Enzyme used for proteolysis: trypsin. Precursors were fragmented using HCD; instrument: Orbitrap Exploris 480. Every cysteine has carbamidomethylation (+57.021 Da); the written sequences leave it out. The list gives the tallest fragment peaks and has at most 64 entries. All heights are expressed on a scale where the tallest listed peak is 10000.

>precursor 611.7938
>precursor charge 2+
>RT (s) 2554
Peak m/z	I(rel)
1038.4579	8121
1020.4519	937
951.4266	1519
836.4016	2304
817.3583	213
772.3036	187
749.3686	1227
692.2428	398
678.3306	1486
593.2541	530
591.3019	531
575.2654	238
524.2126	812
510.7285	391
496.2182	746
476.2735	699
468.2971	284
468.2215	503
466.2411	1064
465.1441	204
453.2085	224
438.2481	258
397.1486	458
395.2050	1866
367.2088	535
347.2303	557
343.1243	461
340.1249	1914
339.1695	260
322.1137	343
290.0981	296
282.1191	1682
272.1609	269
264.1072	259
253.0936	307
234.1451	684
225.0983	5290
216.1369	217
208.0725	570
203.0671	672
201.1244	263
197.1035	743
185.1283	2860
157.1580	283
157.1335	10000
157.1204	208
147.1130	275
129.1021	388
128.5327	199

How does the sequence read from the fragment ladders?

For the precursor at m/z 611.7938 in charge state 2+, the neutral mass is 1221.573 Da.

The y-ion series, read from the C-terminus, with a start of 19.018 (water plus a proton):
y1 147.1130: +128.0952 = K
y2 234.1451: +87.0321 = S
y3 347.2303: +113.0852 = L/I
y4 476.2735: +129.0432 = E
y5 591.3019: +115.0284 = D
y6 678.3306: +87.0287 = S
y7 749.3686: +71.0380 = A
y8 836.4016: +87.0330 = S
y9 951.4266: +115.0250 = D
y10 1038.4579: +87.0313 = S
Last y -> MH+ (whole peptide): 184.12 = a gap (could be A + L/I, in either order)

Reading from the N-terminal end, the b series starts at a proton (1.007):
b2 185.1283: +184.1210 = a gap (could be A + L/I, in either order)
b3 272.1609: +87.0326 = S

These steps get as far as <184.1210>SDSASDELSK, leaving the gaps open. I and L are not distinguished.

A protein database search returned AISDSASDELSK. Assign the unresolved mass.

Gap 184.1210 -> AI (184.121)
Peptide mass: 1221.572 Da (calculated).

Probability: 99%
Peaks accounted for: 129.1021: y1-H2O | 147.1130: y1 | 157.1335: a2 | 185.1283: b2 | 201.1244: int(IS) | 203.0671: int(SD) | 216.1369: y2-H2O | 234.1451: y2 | 272.1609: b3 | 290.0981: int(SDS) | 347.2303: y3 | 476.2735: y4 | 510.7285: y10-H2O++ | 591.3019: y5 | 678.3306: y6 | 749.3686: y7 | 836.4016: y8 | 951.4266: y9 | 1020.4519: y10-H2O | 1038.4579: y10